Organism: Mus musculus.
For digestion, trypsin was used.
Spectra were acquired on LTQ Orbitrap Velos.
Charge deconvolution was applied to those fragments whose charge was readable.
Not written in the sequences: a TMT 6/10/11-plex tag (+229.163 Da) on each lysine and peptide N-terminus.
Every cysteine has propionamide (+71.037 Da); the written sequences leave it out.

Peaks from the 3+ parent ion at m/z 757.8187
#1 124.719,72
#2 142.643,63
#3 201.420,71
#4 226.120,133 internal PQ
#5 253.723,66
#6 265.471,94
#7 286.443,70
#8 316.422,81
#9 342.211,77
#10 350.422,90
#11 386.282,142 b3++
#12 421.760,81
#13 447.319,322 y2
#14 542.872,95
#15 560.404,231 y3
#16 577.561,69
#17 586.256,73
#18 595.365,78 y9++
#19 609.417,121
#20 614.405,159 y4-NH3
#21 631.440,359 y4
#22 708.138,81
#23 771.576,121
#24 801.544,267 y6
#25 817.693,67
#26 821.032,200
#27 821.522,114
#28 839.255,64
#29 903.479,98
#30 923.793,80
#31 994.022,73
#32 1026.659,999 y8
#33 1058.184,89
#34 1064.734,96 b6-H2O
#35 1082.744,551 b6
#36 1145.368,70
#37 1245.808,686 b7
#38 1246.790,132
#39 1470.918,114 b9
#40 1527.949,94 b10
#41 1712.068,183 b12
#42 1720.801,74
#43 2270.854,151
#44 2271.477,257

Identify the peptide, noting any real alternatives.
KLAPITYPQGLALAK
Probability correct: 0.99

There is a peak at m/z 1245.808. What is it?
The ion b7 accounts for m/z 1245.808: the first 7 residues (KLAPITY), charge 1+.